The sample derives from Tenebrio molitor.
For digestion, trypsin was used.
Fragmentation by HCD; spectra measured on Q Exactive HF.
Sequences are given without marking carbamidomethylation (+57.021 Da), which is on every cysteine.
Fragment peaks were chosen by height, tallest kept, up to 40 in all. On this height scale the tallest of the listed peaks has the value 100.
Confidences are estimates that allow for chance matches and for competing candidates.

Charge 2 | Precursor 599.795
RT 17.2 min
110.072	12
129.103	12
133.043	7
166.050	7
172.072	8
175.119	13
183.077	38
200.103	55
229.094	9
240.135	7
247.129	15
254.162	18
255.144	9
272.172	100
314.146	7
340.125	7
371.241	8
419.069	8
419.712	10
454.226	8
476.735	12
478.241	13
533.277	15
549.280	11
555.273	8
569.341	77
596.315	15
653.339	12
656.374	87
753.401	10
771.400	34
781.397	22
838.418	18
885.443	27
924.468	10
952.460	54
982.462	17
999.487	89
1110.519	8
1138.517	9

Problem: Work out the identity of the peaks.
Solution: y1 = 175.119 | y2 = 272.172 | y3 = 371.241 | y5 = 569.341 | y6 = 656.374 | y7 = 771.400 | y8 = 885.443 | y9 = 999.487 | b2 = 200.103 | b3 = 314.146 | y2-H2O = 254.162 | y2-NH3 = 255.144 | y9-NH3 = 982.462 | y10-NH3 = 1110.519 | y10-H2O^2 = 555.273 | b2-NH3 = 183.077 | internal NN = 229.094

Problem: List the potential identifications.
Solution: {"AQNNDSPTVPR": 0.99}

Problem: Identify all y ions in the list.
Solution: y1, y2, y3, y5, y6, y7, y8 and y9.

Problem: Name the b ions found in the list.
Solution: b2 and b3.

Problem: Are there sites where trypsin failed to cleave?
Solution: No.

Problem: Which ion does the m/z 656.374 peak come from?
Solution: At m/z 656.374 the ion is y6, which denotes the last 6 residues (SPTVPR), charge 1+.